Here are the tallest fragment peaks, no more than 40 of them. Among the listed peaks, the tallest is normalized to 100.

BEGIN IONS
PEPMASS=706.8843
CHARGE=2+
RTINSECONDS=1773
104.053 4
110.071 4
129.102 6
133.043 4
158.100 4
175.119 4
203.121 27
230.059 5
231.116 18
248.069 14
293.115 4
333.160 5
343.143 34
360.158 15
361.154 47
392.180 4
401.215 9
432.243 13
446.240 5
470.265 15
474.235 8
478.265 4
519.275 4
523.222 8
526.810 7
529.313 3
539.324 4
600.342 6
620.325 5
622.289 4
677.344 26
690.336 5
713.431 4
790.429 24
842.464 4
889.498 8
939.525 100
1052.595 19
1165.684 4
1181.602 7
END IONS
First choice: C[Carbamidomethyl]SILPEIAKPER
Certainty: confident, 99%
Runners-up: n/a
Theoretical neutral mass: 1411.7493 Da
Error: +3.3 ppm
Backbone bonds with an ion: 9 of 11
Organism: Nezara viridula
Annotated peaks:
939.525	y8
361.154	b3
343.143	b3-H2O
1052.595	y9
470.265	y8++
248.069	b2
401.215	y3
474.235	b4
526.810	y9++
600.342	y5
446.240	a4
230.059	b2-H2O
333.160	a3
713.431	y6
1165.684	y10
175.119	y1
133.043	a1
842.464	y7
529.313	y4

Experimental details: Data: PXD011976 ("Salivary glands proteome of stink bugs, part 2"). Species: Nezara viridula. Enzyme used for proteolysis: trypsin. These spectra were measured on Q Exactive Plus.